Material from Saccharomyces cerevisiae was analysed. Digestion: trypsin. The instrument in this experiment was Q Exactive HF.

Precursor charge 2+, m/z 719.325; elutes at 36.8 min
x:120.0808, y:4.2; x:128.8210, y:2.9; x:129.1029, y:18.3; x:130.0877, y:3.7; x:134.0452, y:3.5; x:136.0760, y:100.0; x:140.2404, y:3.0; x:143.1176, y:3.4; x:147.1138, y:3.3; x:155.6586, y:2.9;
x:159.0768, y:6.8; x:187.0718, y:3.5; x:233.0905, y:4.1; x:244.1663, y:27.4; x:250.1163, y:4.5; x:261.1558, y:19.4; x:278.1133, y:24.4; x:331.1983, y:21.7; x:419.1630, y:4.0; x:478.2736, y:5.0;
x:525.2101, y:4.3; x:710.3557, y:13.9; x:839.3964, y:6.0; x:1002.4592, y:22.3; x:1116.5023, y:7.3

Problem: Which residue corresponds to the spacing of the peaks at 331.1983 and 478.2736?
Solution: The observed gap, 147.0753, agrees with the residue mass of phenylalanine (F), 147.0684.

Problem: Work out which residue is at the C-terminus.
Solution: K = lysine.

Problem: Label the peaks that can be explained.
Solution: 147.1138 [y_1 +K] | 244.1663 [y_2 +P] | 331.1983 [y_3 +S] | 478.2736 [y_4 +F] | 710.3557 [y_6 +MT] | 839.3964 [y_7 +E] | 1002.4592 [y_8 +Y] | 1116.5023 [y_9 +N] | 159.0768 [b_2 +SA] | 129.1029 [y_1-H2O] | 130.0877 [y_1-NH3] | 419.1630 [b_4-NH3] | 278.1133 [internal-YN] | 120.0808 [immonium F] | 136.0760 [immonium Y]

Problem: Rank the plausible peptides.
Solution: SAYNYEMTFSPK (prob. 0.99)

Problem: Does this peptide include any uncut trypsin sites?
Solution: There are none.

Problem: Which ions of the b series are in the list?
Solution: b2.

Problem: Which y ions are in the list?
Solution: y1, y2, y3, y4, y6, y7, y8 and y9.

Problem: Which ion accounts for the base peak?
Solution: It is immonium Y at m/z 136.0760: the immonium ion of tyrosine.